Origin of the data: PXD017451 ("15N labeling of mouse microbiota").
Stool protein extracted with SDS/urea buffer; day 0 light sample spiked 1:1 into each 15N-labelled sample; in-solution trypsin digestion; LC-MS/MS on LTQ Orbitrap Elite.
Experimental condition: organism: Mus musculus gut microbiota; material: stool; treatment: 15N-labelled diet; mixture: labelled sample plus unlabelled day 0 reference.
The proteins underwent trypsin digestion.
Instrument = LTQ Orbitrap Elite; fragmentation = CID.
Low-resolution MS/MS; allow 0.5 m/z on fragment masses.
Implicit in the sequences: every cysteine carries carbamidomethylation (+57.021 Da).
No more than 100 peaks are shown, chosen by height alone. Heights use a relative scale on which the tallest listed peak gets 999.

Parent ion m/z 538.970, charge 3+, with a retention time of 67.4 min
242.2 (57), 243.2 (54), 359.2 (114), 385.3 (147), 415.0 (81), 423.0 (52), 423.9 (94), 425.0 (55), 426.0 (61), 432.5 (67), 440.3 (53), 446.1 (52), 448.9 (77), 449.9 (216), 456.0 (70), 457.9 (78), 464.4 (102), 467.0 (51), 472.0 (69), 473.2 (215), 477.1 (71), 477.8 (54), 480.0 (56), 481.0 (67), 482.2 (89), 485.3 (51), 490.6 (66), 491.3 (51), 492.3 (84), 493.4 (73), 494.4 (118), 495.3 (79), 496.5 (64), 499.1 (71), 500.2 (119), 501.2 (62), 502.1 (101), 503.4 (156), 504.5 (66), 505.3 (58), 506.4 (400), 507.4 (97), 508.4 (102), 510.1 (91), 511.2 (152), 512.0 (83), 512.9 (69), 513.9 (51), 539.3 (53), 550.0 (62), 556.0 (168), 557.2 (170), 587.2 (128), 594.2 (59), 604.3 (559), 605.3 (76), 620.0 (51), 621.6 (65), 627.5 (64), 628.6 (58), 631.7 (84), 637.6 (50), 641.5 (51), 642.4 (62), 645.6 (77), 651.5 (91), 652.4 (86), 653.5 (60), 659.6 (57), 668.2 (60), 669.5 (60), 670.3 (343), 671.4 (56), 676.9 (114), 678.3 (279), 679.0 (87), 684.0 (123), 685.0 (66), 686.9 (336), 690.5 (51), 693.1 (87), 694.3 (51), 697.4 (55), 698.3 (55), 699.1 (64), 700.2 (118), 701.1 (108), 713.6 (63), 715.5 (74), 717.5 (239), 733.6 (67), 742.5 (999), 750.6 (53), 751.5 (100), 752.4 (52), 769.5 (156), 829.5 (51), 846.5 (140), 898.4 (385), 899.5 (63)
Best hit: LQESVIVEISKEQI (99%)
Modifications: none | Chemical formula: C71H123N17O25 | Monoisotopic mass: 1613.8876 Da | Share of listed intensity explained: 45% | Backbone bonds with an ion: 7 of 13 | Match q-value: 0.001 | Observed mass: 1613.888 Da | Order taken from the database: Q2-V5, S10-Q13
Assignments: b13 2+ 742.5; y5 604.3; b9 2+ 506.4; b8 898.4; b6 670.3; b12 2+ or y12-H2O 2+ 678.3; y6 717.5; b8 2+ 449.9; y8 2+ 473.2; b5 557.2; b7 769.5; b7 2+ 385.3; y7 846.5; y5-NH3 587.2; y6 2+ 359.2; y8-H2O 2+ 464.4; y13 2+ 751.5; y7 2+ 423.9; y5 iso1 605.3; b8 iso1 899.5; b6 iso1 671.4